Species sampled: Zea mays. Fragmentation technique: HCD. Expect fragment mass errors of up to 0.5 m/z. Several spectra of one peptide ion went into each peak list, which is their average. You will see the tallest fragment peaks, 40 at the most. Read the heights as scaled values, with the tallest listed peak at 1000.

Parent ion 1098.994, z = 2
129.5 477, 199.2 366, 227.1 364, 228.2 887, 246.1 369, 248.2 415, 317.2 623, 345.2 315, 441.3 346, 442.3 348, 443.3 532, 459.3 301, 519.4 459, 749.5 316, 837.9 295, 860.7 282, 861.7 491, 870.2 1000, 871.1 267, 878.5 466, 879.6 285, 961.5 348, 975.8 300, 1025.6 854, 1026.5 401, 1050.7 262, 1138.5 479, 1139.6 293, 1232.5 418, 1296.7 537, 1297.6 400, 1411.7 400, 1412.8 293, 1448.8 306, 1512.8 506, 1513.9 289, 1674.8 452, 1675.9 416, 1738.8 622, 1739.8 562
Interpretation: STGVNPETDSAIM[+15.9949]EDDSALTK, 99%
Mods: oxidation on M13; Theoretical neutral mass: 2195.9740 Da; Explained intensity: 66%; Backbone bonds with an ion: 12 of 20
Marked peaks: 248.2: y2, 519.4: y5, 749.5: y7, 878.5: y8, 1025.6: y9, 1138.5: y10, 1296.7: y12, 1411.7: y13, 1512.8: y14, 1738.8: y16, 870.2: y16++, 246.1: b3, 345.2: b4, 459.3: b5, 1448.8: b14, 228.2: b3-H2O, 441.3: b5-H2O, 442.3: b5-NH3, 879.6: y8 M+1, 1026.5: y9 M+1, 1139.6: y10 M+1, 1297.6: y12 M+1, 1412.8: y13 M+1, 1513.9: y14 M+1, 1739.8: y16 M+1